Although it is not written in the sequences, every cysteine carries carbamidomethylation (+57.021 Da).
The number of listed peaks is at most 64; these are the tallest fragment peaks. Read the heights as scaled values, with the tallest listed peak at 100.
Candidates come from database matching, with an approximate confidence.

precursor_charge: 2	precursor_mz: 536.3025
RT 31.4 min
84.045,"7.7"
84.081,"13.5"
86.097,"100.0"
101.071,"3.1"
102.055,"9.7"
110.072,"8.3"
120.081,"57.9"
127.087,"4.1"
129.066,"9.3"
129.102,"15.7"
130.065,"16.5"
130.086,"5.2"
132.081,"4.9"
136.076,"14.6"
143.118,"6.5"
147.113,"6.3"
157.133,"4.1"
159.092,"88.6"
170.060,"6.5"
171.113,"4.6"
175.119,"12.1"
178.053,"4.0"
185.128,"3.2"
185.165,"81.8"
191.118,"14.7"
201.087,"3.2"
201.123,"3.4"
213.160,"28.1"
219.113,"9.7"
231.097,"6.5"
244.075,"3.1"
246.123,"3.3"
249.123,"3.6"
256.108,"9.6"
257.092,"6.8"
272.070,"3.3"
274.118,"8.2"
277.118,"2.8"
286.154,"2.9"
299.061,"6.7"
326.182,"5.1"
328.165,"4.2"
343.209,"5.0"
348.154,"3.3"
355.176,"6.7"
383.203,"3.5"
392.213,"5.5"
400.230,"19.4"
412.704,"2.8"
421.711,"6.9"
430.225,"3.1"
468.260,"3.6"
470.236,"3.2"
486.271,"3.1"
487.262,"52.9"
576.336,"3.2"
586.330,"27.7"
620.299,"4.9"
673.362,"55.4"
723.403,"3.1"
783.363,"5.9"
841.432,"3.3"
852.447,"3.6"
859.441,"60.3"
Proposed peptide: LVWSVSGPAR 99%
PTMs: none
Chemical formula: C49H78N14O13
Calculated mass: 1070.5873 Da
Mass error: +3.0 ppm
Explained intensity: 65%
Cleavages seen: 7 of 9
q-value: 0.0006
Measured neutral mass: 1070.590 Da
Order not fixed by the main ion series: L1-V2, P8-A9
Annotated peaks: [(175.119, "y1"), (343.209, "y3"), (400.230, "y4"), (487.262, "y5"), (586.330, "y6"), (673.362, "y7"), (859.441, "y8"), (430.225, "y8 2+"), (213.160, "b2"), (486.271, "b4"), (326.182, "y3-NH3"), (383.203, "y4-NH3"), (470.236, "y5-NH3"), (841.432, "y8-H2O"), (421.711, "y8-NH3 2+"), (468.260, "b4-H2O"), (185.165, "a2"), (246.123, "internal-WS-CO"), (256.108, "internal-WS-H2O"), (274.118, "internal-WS"), (286.154, "internal-VW"), (86.097, "immonium L/I"), (159.092, "immonium W")]

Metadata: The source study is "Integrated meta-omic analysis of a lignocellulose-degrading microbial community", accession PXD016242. Experimental condition: organism: SEM1b microbial consortium (Ruminiclostridium thermocellum, Coprothermobacter proteolyticus, Methanothermobacter thermautotrophicus and others); material: cells from culture; medium: spruce cellulose medium; time: 23 h. Enzymatic digestion was performed using trypsin. Setup: Q Exactive, HCD.